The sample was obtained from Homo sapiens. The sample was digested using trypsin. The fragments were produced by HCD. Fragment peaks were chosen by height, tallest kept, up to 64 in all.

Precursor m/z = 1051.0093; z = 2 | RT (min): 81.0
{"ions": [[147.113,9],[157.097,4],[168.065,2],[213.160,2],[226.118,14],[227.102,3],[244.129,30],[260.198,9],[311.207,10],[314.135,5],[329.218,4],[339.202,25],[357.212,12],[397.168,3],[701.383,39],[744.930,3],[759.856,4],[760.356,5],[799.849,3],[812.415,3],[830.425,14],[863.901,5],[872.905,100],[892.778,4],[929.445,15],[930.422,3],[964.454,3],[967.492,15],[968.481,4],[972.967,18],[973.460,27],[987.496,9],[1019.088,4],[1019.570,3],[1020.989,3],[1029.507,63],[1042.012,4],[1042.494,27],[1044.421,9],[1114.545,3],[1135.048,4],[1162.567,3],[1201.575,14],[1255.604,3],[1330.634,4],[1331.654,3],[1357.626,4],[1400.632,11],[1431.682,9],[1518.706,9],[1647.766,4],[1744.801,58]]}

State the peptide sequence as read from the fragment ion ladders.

With a charge of 2+, the precursor at m/z 1051.0093 amounts to 2100.004 Da as a neutral molecule.

The y ladder begins at 19.018 (water plus a proton) and is read from the C-terminus:
y1 147.113: +128.095 = K
y2 260.198: +113.085 = L/I
y(n) 701.383: +441.185 = an unassigned stretch
y(n) 830.425: +129.042 = E
y(n) 967.492: +137.067 = H
y(n) 1114.545: +147.053 = F
y(n) 1201.575: +87.030 = S
y(n) 1330.634: +129.059 = E
y(n) 1431.682: +101.048 = T
y(n) 1518.706: +87.024 = S
y(n) 1647.766: +129.060 = E
y(n) 1744.801: +97.035 = P
From the final y ion to the full peptide (MH+): 356.21 = an unassigned stretch

Reading from the N-terminal end, the b series starts at a proton (1.007):
b(n) 157.097: +156.090 = a gap that may be R, or G + V (this step gives no order)
b(n) 244.129: +87.032 = S
b(n) 357.212: +113.083 = L/I
b(n) 1400.632: +1043.420 = an unassigned stretch

The steps fix {156.090}SLPESTESFHE{441.185}LK, where a mass stands for residues that they leave open. L is written for L/I.

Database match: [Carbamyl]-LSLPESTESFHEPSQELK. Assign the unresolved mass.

Gap 156.090 -> [Carbamyl]-L (156.090)
Gap 441.185 -> PSQE (441.186)
The peptide's calculated mass is 2100.001 Da.

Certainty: near certain
Peak assignments:
y1	147.113
y2	260.198
y6	701.383
y7	830.425
y8	967.492
y9	1114.545
y10	1201.575
y11	1330.634
y12	1431.682
y13	1518.706
y13^2	759.856
y14	1647.766
y15	1744.801
y15^2	872.905
y16^2	929.445
y17^2	972.967
b1	157.097
b2	244.129
b3	357.212
b12	1400.632
y7-18	812.415
y15-18^2	863.901
y17-17^2	964.454
b2-18	226.118
b3-18	339.202
a3	329.218
p-18^2	1042.012
p-17^2	1042.494
int(PE)	227.102
int(PES)	314.135
y13^2 iso1	760.356
y17^2 iso1	973.460